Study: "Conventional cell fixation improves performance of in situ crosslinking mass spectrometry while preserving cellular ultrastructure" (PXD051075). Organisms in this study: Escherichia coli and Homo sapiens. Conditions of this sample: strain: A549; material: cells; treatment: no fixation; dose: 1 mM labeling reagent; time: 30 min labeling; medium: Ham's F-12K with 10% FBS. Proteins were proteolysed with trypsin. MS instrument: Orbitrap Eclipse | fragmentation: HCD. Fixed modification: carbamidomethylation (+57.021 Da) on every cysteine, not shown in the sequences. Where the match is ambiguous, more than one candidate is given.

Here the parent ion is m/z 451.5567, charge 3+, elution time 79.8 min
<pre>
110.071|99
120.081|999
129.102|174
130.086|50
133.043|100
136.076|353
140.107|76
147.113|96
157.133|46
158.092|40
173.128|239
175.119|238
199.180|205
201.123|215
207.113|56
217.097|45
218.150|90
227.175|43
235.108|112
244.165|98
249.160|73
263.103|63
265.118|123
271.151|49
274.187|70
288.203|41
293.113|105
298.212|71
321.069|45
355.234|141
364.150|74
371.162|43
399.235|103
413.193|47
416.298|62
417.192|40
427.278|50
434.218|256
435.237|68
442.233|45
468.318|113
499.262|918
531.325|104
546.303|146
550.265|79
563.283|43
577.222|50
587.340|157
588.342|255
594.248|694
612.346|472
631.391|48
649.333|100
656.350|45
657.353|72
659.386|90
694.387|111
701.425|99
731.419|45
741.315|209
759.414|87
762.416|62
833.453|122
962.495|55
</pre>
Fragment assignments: 120.081 F immonium, 133.043 C(cam) immonium, 158.092 y1-NH3, 175.119 y1, 271.151 b2, 274.187 y2, 321.069 internal CC, 371.162 y5^2, 417.192 y3-NH3, 434.218 y3, 499.262 b4, 577.222 y4-NH3, 594.248 y4, 612.346 b5, 731.419 a6, 741.315 y5, 759.414 b6
Candidate: NRLDIFCCVR (0.99)
Modifications: only the fixed ones
Elemental formula: C56H93N19O16S2
Precursor mass error: -0.5 ppm
Matched intensity: 48%
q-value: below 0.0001
Species: Homo sapiens